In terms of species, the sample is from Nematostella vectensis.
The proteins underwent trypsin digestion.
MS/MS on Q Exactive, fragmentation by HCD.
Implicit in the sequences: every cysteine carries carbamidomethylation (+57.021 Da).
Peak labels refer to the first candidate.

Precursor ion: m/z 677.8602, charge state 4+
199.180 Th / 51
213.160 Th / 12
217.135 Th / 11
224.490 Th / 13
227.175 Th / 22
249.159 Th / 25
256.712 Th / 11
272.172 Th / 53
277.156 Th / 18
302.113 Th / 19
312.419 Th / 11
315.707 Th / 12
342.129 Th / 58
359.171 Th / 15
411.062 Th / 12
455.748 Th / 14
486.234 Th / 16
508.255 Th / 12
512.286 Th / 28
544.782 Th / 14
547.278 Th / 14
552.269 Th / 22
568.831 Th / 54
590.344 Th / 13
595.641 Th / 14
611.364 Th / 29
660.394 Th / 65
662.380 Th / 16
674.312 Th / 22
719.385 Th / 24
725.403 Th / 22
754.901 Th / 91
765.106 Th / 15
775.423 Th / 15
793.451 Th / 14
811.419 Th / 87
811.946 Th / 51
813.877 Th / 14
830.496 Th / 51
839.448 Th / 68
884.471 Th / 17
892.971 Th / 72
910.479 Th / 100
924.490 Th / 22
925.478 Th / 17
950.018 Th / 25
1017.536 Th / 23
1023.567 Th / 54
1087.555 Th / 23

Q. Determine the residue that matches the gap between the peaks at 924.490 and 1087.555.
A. Observed difference: 163.065. Matching residue: tyrosine (Y). Residue mass: 163.063.

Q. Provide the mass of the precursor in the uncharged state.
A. The calculation (m/z − 1.00728) × 4 returns 2707.412 Da.

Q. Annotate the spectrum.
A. {"y2+ +PR": 272.172, "y5+ +PNK": 611.364, "y6+ +N": 725.403, "y7+ +N": 839.448, "y8+ +A": 910.479, "y8++": 455.748, "y9+ +I": 1023.567, "y9++": 512.286, "y10++ +L": 568.831, "y12++ +DW": 719.385, "y13++ +A": 754.901, "y15++ +YL": 892.971, "y15+++": 595.641, "b4+": 486.234, "b8+": 924.490, "b9+ +Y": 1087.555, "y15-NH3++": 884.471, "int. IL-CO": 199.180, "int. IL": 227.175, "int. LY-CO": 249.159, "int. LY": 277.156, "int. DW": 302.113, "int. PED": 342.129, "int. PEDPI": 552.269}

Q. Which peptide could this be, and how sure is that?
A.
1. MKPEDPILYLADWLIANNPNKPR, 99%

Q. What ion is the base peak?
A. m/z 910.479 corresponds to y8+, i.e. the last 8 residues (ANNPNKPR), charge 1+.

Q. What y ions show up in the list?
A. y2, y5, y6, y7, y8, y9, y10, y12, y13 and y15.

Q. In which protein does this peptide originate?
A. Nucleoside diphosphate kinase homolog 5 (NEMVEDRAFT_v1g244029, A7SAT1), residues 184 to 206.

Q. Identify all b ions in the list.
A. b4, b8 and b9.